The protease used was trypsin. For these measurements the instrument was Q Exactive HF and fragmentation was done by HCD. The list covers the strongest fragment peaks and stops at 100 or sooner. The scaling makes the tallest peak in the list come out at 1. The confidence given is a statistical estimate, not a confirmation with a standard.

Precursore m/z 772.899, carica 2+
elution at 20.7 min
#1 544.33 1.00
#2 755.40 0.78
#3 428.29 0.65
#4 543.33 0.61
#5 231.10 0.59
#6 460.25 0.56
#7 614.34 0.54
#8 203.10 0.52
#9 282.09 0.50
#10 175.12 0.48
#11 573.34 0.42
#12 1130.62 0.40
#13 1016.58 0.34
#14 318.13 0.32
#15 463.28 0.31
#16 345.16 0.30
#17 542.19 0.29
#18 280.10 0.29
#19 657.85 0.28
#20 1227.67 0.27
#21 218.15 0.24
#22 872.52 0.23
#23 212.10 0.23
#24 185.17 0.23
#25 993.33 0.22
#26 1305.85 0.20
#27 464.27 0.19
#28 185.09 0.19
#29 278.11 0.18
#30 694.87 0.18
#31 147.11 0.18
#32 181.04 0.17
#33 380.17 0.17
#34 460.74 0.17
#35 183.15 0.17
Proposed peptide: TESPNGSTVVIGQGAK (99%)
Mods: none
Elemental formula: C64H109N19O25
Matched intensity: 40%
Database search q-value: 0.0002
Fragment matches: 231.10 [b2]; 460.25 [y5]; 614.34 [y13++]; 203.10 [a2]; 573.34 [y6]; 1130.62 [y12]; 1016.58 [y11]; 318.13 [b3]; 657.85 [y14++]; 1227.67 [y13]; 218.15 [y2]; 872.52 [y9]; 147.11 [y1]